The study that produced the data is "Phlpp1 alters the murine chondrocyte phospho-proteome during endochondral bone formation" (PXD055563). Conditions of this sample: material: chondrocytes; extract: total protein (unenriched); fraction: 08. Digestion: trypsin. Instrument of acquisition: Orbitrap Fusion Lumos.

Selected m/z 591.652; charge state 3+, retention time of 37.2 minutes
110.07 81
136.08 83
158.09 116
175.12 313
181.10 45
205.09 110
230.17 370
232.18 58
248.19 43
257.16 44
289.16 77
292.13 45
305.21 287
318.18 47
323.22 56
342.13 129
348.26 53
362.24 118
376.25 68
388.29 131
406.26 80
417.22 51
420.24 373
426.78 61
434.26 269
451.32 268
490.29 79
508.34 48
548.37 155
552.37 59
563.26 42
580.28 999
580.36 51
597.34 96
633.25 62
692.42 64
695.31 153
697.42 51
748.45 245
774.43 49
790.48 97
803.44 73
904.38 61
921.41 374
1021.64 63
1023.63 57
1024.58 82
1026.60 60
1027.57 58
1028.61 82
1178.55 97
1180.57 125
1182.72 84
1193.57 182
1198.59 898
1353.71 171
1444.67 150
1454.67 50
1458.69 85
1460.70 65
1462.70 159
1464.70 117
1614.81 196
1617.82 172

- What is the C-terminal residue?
  Arginine (R)

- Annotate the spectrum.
  175.12 (y1); 289.16 (y3); 417.22 (y4); 580.28 (y5); 695.31 (y6); 921.41 (y8); 1353.71 (y9); 420.24 (b1); 426.78 (b2²⁺); 597.34 (b5²⁺); 158.09 (y1-NH3); 563.26 (y5-NH3); 904.38 (y8-NH3); 342.13 (internal-PED); 633.25 (internal-PEDYQ); 774.43 (internal-K[TMTpro]PED); 136.08 (Imm-Y); 305.21 (whole tag)

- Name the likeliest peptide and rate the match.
  [TMTpro]-N[Deamidated]K[TMTpro]PEDYQGGR (confidence 0.99)